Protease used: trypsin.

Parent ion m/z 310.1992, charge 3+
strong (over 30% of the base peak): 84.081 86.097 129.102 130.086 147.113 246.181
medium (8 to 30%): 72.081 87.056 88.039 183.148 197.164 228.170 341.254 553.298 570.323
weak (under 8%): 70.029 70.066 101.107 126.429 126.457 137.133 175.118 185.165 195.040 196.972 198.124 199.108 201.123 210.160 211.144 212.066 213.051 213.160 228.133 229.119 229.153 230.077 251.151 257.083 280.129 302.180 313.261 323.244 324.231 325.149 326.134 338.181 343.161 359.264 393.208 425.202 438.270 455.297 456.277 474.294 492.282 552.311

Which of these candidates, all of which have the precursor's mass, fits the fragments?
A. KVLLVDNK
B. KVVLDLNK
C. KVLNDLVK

Choice C (KVLNDLVK). Matching the b and y ions to the spectrum gives 3 for A, 2 for B and 8 for C.

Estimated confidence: 99%
Annotated peaks: 147.113 [y1+ +K]; 246.181 [y2+ +V]; 359.264 [y3+ +L]; 474.294 [y4+ +D]; 228.170 [b2+ +KV]; 341.254 [b3+ +L]; 455.297 [b4+ +N]; 570.323 [b5+ +D]; 129.102 [y1-H2O+]; 130.086 [y1-NH3+]; 229.153 [y2-NH3+]; 456.277 [y4-H2O+]; 210.160 [b2-H2O+]; 211.144 [b2-NH3+]; 323.244 [b3-H2O+]; 324.231 [b3-NH3+]; 438.270 [b4-NH3+]; 552.311 [b5-H2O+]; 553.298 [b5-NH3+]; 101.107 [a1+]; 313.261 [a3+]; 185.165 [VL-CO internal]; 201.123 [DL-CO internal]; 213.160 [VL internal]; 228.133 [LN internal]; 229.119 [DL internal]; 230.077 [ND internal]; 343.161 [LND internal]; 72.081 [imm V]; 84.081 [imm K-NH3]; 86.097 [imm L/I]; 87.056 [imm N]; 88.039 [imm D]